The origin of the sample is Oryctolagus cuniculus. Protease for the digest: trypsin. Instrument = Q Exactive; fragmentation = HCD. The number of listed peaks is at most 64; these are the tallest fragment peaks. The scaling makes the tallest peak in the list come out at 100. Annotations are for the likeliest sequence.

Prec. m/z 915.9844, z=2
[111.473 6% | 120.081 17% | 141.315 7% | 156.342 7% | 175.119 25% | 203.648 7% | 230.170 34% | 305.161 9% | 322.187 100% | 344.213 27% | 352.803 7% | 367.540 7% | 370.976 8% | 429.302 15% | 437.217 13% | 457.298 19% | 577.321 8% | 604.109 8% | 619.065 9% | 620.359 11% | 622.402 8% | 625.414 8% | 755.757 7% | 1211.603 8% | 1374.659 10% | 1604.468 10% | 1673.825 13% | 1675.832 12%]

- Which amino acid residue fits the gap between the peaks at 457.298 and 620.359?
  It works out to 163.061, which fits tyrosine (Y) (residue mass 163.063).

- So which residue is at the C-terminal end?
  R (arginine).

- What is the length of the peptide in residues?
  Number of residues: 13.

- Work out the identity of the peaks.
  175.119 is y1+ +R | 322.187 is y2+ +F | 437.217 is y3+ +D | 1211.603 is y10+ | 1374.659 is y11+ +Y | 344.213 is b1+ +(tmt)-N | 457.298 is b2+ +L | 620.359 is b3+ +Y | 305.161 is y2-NH3+ | 429.302 is a2+ | 120.081 is immonium F | 230.170 is tag ion

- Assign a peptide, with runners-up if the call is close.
  (tmt)-NLYQSEAFLVDFR (almost certain)

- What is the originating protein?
  Alpha-1-antiproteinase F (P23035), residues 155 to 167; the same sequence is also encoded elsewhere (other genes: 5).

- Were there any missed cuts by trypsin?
  No, none.

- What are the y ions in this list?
  y1, y2, y3, y10 and y11.